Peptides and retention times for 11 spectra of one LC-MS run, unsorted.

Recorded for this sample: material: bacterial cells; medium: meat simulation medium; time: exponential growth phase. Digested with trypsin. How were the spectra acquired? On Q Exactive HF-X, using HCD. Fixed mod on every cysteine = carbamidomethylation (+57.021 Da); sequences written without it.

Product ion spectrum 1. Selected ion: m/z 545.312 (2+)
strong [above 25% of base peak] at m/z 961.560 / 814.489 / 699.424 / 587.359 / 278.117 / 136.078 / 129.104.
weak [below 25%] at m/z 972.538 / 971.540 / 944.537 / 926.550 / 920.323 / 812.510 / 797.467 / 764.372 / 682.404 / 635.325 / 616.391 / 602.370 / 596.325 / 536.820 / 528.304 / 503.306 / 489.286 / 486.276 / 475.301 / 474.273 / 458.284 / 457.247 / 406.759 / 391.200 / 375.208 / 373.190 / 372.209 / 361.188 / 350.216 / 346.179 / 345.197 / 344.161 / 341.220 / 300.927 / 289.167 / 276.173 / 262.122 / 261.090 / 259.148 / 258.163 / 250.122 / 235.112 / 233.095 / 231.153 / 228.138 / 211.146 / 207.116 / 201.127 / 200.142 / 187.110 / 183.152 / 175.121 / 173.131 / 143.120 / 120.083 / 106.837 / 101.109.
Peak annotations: 175.12 (y1+ +R), 289.17 (y2+ +N), 489.29 (y4+ +TV), 602.37 (y5+ +I), 699.42 (y6+ +P), 350.22 (y6++), 812.51 (y7+ +L), 406.76 (y7++), 926.55 (y8+ +N), 278.12 (b2+ +YN), 391.20 (b3+ +L), 682.40 (y6-NH3+), 261.09 (b2-NH3+), 373.19 (b3-H2O+), 250.12 (a2+), 173.13 (internal TV-CO), 183.15 (internal LP-CO), 200.14 (internal NL-CO), 201.13 (internal TV), 211.15 (internal LP), 228.14 (internal NL), 136.08 (immonium Y)
Candidate: YNLPITVNR
Probability correct: 99%
Next best: none
Another precursor seems to contribute: KFNLLIGER, charge 2, m/z 545.33; its peaks: 276.17 (b2+), 361.19 (y3+), 474.27 (y4+), 503.31 (b4+), 587.36 (y5+), 616.39 (b5+), 814.49 (y7+), 961.56 (y8+)
RT: 46.0 min

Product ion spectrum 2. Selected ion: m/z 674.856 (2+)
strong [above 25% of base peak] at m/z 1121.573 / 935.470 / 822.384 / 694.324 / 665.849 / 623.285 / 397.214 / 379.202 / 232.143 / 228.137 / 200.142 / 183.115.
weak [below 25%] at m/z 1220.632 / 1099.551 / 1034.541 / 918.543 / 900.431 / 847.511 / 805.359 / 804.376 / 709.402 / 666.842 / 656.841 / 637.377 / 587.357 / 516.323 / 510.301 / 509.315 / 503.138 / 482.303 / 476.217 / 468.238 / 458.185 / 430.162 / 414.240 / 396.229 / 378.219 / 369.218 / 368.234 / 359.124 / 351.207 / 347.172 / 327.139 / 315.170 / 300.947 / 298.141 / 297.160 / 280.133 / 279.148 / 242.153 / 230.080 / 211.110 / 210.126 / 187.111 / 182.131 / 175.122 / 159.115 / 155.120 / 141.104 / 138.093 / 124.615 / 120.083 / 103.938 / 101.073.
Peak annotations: 175.12 (y1+ +R), 232.14 (y2+ +G), 347.17 (y3+ +D), 476.22 (y4+ +E), 623.29 (y5+ +F), 694.32 (y6+ +A), 822.38 (y7+ +Q), 935.47 (y8+ +I), 468.24 (y8++), 1034.54 (y9+ +V), 1121.57 (y10+ +S), 1220.63 (y11+ +V), 228.14 (b2+ +QV), 315.17 (b3+ +S), 414.24 (b4+ +V), 804.38 (y7-H2O+), 805.36 (y7-NH3+), 210.13 (b2-H2O+), 211.11 (b2-NH3+), 297.16 (b3-H2O+), 298.14 (b3-NH3+), 396.23 (b4-H2O+), 397.21 (b4-NH3+), 509.32 (b5-H2O+), 510.30 (b5-NH3+), 637.38 (b6-H2O+), 709.40 (b7-NH3+), 1099.55 (b10-H2O+), 101.07 (a1+), 200.14 (a2+), 665.85 (precursor-H2O++), 159.12 (internal VS-CO), 187.11 (internal VS), 242.15 (internal IQ), 120.08 (immonium F)
Candidate: QVSVIQAFEDGR
Probability correct: 99%
Next best: none
Another precursor seems to contribute: DNEAAFLAGVAAAK, charge 2, m/z 674.36; its peaks: 230.08 (b2+), 359.12 (b3+), 430.16 (b4+), 516.32 (y6+), 587.36 (y7+), 847.51 (y9+)
RT: 52.8 min

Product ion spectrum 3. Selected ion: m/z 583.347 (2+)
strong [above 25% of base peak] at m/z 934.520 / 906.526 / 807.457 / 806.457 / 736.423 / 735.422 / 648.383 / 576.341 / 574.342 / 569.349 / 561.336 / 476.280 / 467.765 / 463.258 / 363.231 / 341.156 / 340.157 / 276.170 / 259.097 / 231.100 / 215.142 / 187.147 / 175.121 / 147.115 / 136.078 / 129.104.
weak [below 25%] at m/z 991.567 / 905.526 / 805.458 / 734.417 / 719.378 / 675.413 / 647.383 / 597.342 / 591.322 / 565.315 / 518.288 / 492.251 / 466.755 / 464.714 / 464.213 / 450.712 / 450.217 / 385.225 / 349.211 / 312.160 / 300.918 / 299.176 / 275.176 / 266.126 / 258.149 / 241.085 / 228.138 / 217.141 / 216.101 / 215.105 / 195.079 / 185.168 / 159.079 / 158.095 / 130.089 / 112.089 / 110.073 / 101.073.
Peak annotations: 175.12 (y1+ +R), 569.35 (y5+), 363.23 (y6++ +R), 476.28 (y8++ +PE), 215.14 (b2+ +IT), 597.34 (b5+ +PER), 299.18 (b5++), 991.57 (b9+), 158.10 (y1-NH3+), 276.17 (y5-H2O++), 934.52 (y8-NH3+), 467.77 (y8-NH3++), 518.29 (y9-NH3++), 187.15 (a2+), 574.34 (precursor-H2O++), 112.09 (immonium R-NH3)
Candidate: ITPERPLPSR
Probability correct: 95%
Next best: none
Another precursor seems to contribute: EEVASGAGITTK, charge 2, m/z 581.81; its peaks: 147.12 (y1+), 259.10 (b2+), 349.21 (y3+), 647.38 (y7+), 734.42 (y8+), 805.46 (y9+)
RT: 30.7 min

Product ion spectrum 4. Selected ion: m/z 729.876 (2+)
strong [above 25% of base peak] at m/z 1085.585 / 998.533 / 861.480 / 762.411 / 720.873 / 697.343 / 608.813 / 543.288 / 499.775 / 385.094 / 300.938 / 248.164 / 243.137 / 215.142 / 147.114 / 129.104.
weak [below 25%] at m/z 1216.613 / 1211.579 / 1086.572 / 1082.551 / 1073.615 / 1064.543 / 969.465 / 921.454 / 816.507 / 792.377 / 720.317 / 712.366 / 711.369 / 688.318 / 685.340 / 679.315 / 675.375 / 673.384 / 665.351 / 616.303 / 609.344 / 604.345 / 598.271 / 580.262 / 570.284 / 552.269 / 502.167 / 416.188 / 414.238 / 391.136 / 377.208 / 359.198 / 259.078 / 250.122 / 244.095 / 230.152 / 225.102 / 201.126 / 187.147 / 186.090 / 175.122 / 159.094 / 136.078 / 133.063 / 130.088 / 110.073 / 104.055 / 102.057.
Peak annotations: 147.11 (y1+ +K), 248.16 (y2+ +T), 377.21 (y3+ +E), 604.35 (y5+ +NI), 675.38 (y6+ +A), 762.41 (y7+ +S), 861.48 (y8+ +V), 998.53 (y9+ +H), 499.78 (y9++), 1085.59 (y10+ +S), 543.29 (y10++), 1216.61 (y11+ +M), 608.81 (y11++), 665.35 (y12++ +L), 243.14 (b2+ +EL), 598.27 (b5+ +MSH), 697.34 (b6+ +V), 969.47 (b9+ +SAN), 1082.55 (b10+ +I), 1211.58 (b11+ +E), 129.10 (y1-H2O+), 130.09 (y1-NH3+), 230.15 (y2-H2O+), 359.20 (y3-H2O+), 580.26 (b5-H2O+), 1064.54 (b10-H2O+), 102.06 (a1+), 215.14 (a2+), 720.87 (precursor-H2O++), 186.09 (internal AN), 225.10 (internal SH), 104.06 (immonium M), 110.07 (immonium H)
Candidate: ELMSHVSANIETK
Probability correct: 99%
Next best: none
RT: 37.8 min

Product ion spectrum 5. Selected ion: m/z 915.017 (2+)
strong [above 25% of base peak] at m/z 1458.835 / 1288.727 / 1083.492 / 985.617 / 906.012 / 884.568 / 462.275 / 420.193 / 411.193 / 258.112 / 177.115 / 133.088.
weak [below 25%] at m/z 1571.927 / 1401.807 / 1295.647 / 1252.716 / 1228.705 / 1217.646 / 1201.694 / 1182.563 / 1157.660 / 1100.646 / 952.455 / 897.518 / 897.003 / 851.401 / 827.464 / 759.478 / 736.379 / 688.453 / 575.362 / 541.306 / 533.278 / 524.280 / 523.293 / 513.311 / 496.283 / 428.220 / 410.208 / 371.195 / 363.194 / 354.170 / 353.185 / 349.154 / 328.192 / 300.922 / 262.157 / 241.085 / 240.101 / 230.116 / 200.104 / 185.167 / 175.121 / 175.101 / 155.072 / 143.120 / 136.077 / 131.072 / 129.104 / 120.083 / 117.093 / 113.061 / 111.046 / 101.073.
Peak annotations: 175.12 (y1+ +R), 262.16 (y2+ +S), 462.28 (y4+ +SL), 575.36 (y5+ +L), 884.57 (y8+ +PVL), 985.62 (y9+ +T), 1100.65 (y10+ +D), 1201.69 (y11+ +T), 1288.73 (y12+ +S), 1401.81 (y13+ +I), 1458.84 (y14+ +G), 1571.93 (y15+ +L), 258.11 (b2+ +QE), 371.20 (b3+ +L), 428.22 (b4+ +G), 541.31 (b5+ +I), 240.10 (b2-H2O+), 241.09 (b2-NH3+), 353.19 (b3-H2O+), 354.17 (b3-NH3+), 410.21 (b4-H2O+), 411.19 (b4-NH3+), 523.29 (b5-H2O+), 524.28 (b5-NH3+), 101.07 (a1+), 230.12 (a2+), 513.31 (a5+), 906.01 (precursor-H2O++)
Candidate: QELGISTDTPVLLSLSR
Probability correct: 99%
Next best: none
Another precursor seems to contribute: GYQAILVMTDTMSIER, charge 2, m/z 914.47; its peaks: 349.15 (b3+), 420.19 (b4+), 533.28 (b5+), 736.38 (y6+), 851.40 (y7+), 952.46 (y8+), 1083.49 (y9+), 1182.56 (y10+), 1295.65 (y11+)
RT: 59.0 min

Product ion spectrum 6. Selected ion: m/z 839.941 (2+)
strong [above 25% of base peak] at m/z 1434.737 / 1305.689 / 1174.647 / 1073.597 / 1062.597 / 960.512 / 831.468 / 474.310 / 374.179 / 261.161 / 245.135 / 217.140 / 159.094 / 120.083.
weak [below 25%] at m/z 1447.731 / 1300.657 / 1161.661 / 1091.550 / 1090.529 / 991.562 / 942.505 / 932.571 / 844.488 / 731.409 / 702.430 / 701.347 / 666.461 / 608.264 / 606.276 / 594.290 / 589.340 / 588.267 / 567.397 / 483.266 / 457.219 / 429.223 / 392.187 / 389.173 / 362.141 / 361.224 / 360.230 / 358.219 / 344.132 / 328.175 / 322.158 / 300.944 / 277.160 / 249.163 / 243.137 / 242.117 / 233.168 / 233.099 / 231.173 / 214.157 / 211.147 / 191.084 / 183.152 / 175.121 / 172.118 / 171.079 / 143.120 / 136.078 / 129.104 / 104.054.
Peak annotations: 175.12 (y1+ +R), 361.22 (y3+ +SV), 474.31 (y4+ +L), 589.34 (y5+ +D), 702.43 (y6+ +L), 831.47 (y7+ +E), 960.51 (y8+ +E), 1073.60 (y9+ +I), 1174.65 (y10+ +T), 1305.69 (y11+ +M), 1434.74 (y12+ +E), 245.14 (b2+ +ML), 374.18 (b3+ +E), 606.28 (b5+ +MT), 1090.53 (b9+), 942.51 (y8-H2O+), 701.35 (b6-H2O+), 217.14 (a2+), 233.10 (internal MT), 243.14 (internal LE), 344.13 (internal EMT-H2O), 362.14 (internal EMT), 104.05 (immonium M)
Candidate: MLEMTIEELDLSVR
Probability correct: 90%
Next best: none
RT: 60.4 min

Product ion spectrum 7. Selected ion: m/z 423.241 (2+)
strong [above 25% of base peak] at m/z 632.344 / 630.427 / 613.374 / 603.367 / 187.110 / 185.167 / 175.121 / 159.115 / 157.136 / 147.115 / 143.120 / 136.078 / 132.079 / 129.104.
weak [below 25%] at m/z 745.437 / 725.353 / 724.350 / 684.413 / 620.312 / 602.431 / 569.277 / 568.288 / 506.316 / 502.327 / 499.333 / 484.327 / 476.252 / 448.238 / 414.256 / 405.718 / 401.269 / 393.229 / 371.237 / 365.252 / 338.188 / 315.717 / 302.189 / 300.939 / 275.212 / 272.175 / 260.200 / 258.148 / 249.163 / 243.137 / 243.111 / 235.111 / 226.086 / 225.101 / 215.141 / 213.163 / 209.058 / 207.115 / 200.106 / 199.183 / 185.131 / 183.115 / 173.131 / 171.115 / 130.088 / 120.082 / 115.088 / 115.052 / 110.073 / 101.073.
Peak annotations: 175.12 (y1+ +R), 393.23 (y3+ +AF), 506.32 (y4+ +L), 603.37 (y5+ +P), 302.19 (y5++), 243.11 (b2+ +NQ), 225.10 (b2-H2O+), 226.09 (b2-NH3+), 101.07 (immonium Q), 120.08 (immonium F)
Candidate: NQPLAFR
Probability correct: 95%
Next best: none
RT: 38.3 min

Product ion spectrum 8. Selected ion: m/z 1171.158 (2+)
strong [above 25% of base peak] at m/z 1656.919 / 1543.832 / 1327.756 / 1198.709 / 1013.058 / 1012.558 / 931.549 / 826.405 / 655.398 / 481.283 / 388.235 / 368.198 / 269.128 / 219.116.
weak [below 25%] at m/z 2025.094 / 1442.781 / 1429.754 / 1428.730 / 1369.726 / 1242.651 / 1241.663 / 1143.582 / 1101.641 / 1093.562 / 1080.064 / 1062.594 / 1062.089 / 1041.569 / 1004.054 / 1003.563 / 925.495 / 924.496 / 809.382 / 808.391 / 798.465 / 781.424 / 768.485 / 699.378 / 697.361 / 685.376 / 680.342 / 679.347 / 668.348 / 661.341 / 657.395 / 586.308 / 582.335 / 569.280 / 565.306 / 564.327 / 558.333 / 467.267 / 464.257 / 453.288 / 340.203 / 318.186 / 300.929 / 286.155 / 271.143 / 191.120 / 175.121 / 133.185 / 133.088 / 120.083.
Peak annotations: 175.12 (y1+ +R), 388.24 (y4+ +GGV), 655.40 (y7+ +PGI), 768.49 (y8+ +L), 931.55 (y9+ +Y), 1198.71 (y12+ +PGI), 1327.76 (y13+ +E), 1442.78 (y14+ +D), 1543.83 (y15+ +T), 1656.92 (y16+ +I), 1012.56 (y20++), 1062.09 (y21++ +V), 219.12 (b2+ +AF), 318.19 (b3+ +V), 586.31 (b6+ +PGN), 685.38 (b7+ +V), 798.47 (b8+ +I), 1143.58 (b11+ +TDE), 569.28 (b6-NH3+), 668.35 (b7-NH3+), 191.12 (a2+), 269.13 (internal PGN), 271.14 (internal GNV), 368.20 (internal VPGN), 481.28 (internal PGNVI), 582.34 (internal PGNVIT), 120.08 (immonium F), 1013.06 (y20++ M+1), 1062.59 (y21++ M+1)
Candidate: AFVPGNVITDEPGIYLPGIGGVR
Probability correct: 90%
Next best: none
RT: 62.8 min

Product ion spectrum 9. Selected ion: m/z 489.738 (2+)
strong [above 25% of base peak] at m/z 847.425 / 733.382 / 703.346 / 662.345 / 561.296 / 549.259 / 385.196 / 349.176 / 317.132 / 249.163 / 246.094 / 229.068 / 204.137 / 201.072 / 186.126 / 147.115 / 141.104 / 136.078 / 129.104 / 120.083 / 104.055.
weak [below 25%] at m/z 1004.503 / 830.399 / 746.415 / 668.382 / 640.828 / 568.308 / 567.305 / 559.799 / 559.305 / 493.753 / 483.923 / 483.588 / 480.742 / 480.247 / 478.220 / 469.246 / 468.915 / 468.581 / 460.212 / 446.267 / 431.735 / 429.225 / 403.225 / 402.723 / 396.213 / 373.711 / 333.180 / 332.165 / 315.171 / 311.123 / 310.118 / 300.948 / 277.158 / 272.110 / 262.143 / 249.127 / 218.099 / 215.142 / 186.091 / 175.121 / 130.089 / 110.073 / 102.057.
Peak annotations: 147.12 (y1+ +K), 262.14 (y2+ +D), 349.18 (y3+ +S), 478.22 (y4+ +E), 549.26 (y5+ +A), 662.35 (y6+ +L), 733.38 (y7+ +A), 847.43 (y8+ +N), 246.09 (b2+ +MN), 317.13 (b3+ +A), 129.10 (y1-H2O+), 130.09 (y1-NH3+), 460.21 (y4-H2O+), 830.40 (y8-NH3+), 229.07 (b2-NH3+), 218.10 (a2+), 102.06 (immonium E), 104.06 (immonium M)
Candidate: MNALAESDK
Probability correct: 99%
Next best: none
RT: 29.5 min

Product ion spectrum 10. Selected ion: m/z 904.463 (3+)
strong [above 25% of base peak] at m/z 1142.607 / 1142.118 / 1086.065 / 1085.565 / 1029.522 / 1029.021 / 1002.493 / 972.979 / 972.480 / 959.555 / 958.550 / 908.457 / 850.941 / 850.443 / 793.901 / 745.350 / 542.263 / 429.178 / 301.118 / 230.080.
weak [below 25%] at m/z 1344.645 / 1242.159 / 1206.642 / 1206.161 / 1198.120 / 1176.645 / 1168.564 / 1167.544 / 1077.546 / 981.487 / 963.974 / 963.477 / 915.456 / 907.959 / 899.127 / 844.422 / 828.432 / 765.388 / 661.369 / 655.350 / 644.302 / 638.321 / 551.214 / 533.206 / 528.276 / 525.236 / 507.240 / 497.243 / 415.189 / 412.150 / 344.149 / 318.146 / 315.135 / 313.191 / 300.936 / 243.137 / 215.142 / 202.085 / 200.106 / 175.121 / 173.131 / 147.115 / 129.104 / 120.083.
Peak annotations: 175.12 (y1+ +R), 507.24 (y4+ +CAT), 644.30 (y5+ +H), 745.35 (y6+ +T), 844.42 (y7+ +V), 915.46 (y8+ +A), 1002.49 (y9+ +S), 1344.65 (y12+ +DNI), 765.39 (y14++ +GK), 793.90 (y15++ +G), 850.44 (y16++ +I), 907.96 (y17++ +D), 972.48 (y18++ +E), 1029.02 (y19++ +L), 1085.57 (y20++ +L), 230.08 (b2+ +ND), 301.12 (b3+ +A), 429.18 (b4+ +Q), 542.26 (b5+ +L), 655.35 (b6+ +L), 963.48 (y18-H2O++), 412.15 (b4-NH3+), 525.24 (b5-NH3+), 638.32 (b6-NH3+), 202.09 (a2+), 200.11 (internal AQ), 215.14 (internal LE-CO), 243.14 (internal LE), 313.19 (internal AQL), 315.14 (internal DAQ), 415.19 (internal EDIG), 850.94 (y16++ M+1), 908.46 (y17++ M+1), 963.97 (y18-H2O++ M+1), 972.98 (y18++ M+1), 1029.52 (y19++ M+1), 1086.07 (y20++ M+1)
Candidate: NDAQLLLEDIGGKDNISAVTHCATR
Probability correct: 99%
Next best: none
RT: 53.0 min

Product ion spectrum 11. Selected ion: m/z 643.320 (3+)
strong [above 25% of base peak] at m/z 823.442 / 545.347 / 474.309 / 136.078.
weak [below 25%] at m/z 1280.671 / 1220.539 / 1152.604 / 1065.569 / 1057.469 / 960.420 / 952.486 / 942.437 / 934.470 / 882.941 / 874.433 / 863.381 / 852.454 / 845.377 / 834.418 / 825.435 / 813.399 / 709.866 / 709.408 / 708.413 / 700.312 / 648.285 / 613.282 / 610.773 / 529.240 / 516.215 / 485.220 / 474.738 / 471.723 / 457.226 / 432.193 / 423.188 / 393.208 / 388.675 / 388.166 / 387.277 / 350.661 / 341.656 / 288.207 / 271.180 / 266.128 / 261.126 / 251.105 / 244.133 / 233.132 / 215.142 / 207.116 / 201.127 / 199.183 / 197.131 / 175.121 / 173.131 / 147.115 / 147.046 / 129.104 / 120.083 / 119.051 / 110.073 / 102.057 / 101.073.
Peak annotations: 175.12 (y1+ +R), 288.21 (y2+ +L), 387.28 (y3+ +V), 474.31 (y4+ +S), 545.35 (y5+ +A), 708.41 (y6+ +Y), 823.44 (y7+ +D), 952.49 (y8+ +E), 1065.57 (y9+ +L), 1152.60 (y10+ +S), 1280.67 (y11+ +Q), 834.42 (y14++ +SYH), 882.94 (y15++ +P), 261.13 (b2+ +YP), 648.29 (b5+ +SYH), 388.68 (b6++ +Q), 863.38 (b7+ +S), 432.19 (b7++), 1220.54 (b10+ +LED), 610.77 (b10++), 271.18 (y2-NH3+), 934.47 (y8-H2O+), 874.43 (y15-NH3++), 845.38 (b7-H2O+), 423.19 (b7-H2O++), 233.13 (a2+), 173.13 (internal SL-CO), 201.13 (internal SL), 251.11 (internal SY), 266.13 (internal HQ), 388.17 (internal SYH), 485.22 (internal PSYH), 613.28 (internal PSYHQ), 700.31 (internal PSYHQS), 101.07 (immonium Q), 102.06 (immonium E), 110.07 (immonium H), 136.08 (immonium Y)
Candidate: YPSYHQSLEDYASVLR
Probability correct: 99%
Next best: none
RT: 50.7 min